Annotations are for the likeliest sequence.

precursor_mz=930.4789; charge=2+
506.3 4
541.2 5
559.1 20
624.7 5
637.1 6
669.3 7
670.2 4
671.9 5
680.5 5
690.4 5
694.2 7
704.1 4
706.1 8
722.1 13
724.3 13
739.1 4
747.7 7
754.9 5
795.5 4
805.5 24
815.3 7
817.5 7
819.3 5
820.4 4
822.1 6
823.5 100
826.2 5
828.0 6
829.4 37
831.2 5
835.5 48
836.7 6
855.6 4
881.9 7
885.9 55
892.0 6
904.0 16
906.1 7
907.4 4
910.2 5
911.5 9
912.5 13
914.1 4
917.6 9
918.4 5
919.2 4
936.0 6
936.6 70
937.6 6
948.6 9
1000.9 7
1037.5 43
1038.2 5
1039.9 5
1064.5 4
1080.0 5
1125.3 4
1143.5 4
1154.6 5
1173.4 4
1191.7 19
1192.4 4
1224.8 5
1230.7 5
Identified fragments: y6 (669.3) | y10 (1037.5) | b2 +(tmt)-IY (506.3) | b4 +MS (724.3) | b5 +V (823.5) | b6 +L (936.6) | b9 +PSA (1191.7) | b5-H2O (805.5) | b10-H2O (1230.7) | a5 (795.5) | y6 M+1 (670.2) | b6 M+1 (937.6)
Peptide: (tmt)-IYMSVLPSAGMDYLA (high)
Modifications: a TMT 6/10/11-plex tag on the N-terminus; Elemental formula: C82[13C]4H135N16[15N]O24S2; Monoisotopic mass: 1858.9412 Da; Intensity explained: 40%; Cleavages seen: 5 of 14; Peptide ends: one end was not made by the enzyme; Order not shown by the fragments: I1-Y2, M3-S4, P7-A9, G10-A15

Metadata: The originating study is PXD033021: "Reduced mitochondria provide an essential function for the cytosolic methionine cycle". Organism: Paratrimastix pyriformis. Conditions of this sample: material: cells; tmt channels: differential centrifugation subcellular fractions (LOPIT). Digestion protease: trypsin. MS2 spectra: CID, acquired on Orbitrap Fusion. Low-resolution MS/MS; allow 0.5 m/z on fragment masses.